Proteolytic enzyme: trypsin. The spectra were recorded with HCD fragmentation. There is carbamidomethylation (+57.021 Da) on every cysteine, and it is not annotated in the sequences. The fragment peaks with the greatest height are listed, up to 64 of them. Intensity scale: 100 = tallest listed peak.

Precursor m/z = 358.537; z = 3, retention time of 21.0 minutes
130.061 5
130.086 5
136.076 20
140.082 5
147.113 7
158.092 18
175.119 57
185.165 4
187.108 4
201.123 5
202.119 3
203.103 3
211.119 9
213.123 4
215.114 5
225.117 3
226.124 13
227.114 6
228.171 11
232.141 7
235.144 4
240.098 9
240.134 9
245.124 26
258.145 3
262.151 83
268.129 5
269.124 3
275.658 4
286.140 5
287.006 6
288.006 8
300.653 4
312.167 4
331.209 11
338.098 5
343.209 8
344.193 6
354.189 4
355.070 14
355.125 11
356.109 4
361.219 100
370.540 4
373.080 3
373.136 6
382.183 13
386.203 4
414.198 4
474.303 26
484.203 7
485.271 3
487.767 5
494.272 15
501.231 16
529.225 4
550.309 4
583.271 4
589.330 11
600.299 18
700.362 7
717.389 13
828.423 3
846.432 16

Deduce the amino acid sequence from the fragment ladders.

Neutral mass 1072.589 Da (precursor m/z 358.537, 3+).

Start at 19.018 (water plus a proton) and follow the y series from the C-terminus:
y1 175.119: +156.101 = R
y2 262.151: +87.032 = S
y3 361.219: +99.068 = V
y4 474.303: +113.084 = L/I
y5 589.330: +115.027 = D
y6 717.389: +128.059 = Q
y7 846.432: +129.043 = E
The gap from the last y ion to the whole peptide (MH+) is 227.16, which corresponds to maybe K + V; order not shown

b-ion series, N-terminus onward, starting at 1.007 (a proton):
b2 228.171: +227.164 = maybe K + V; order not shown
b4 485.271: +257.100 = maybe A + W, or C(+57.02) + P, or E + Q; order not shown
b5 600.299: +115.028 = D

From these steps alone: (227.164 Da)EQDLVSR. L = Leu or Ile.

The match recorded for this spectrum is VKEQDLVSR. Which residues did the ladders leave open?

227.164: VK, 227.163 by calculation
The peptide's calculated mass is 1072.588 Da.

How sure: high, 99%
Annotated peaks:
  158.09 y1-NH3
  175.12 y1
  187.11 int. VS
  228.17 b2
  240.13 int. KE-H2O
  245.12 y2-NH3
  258.15 int. KE
  262.15 y2
  300.65 b5++
  343.21 y3-H2O
  344.19 y3-NH3
  355.13 int. EQD-H2O
  361.22 y3
  373.14 int. EQD
  386.20 int. KEQ
  474.30 y4
  485.27 b4
  487.77 y8++
  501.23 int. KEQD
  583.27 b5-NH3
  589.33 y5
  600.30 b5
  700.36 y6-NH3
  717.39 y6
  828.42 y7-H2O
  846.43 y7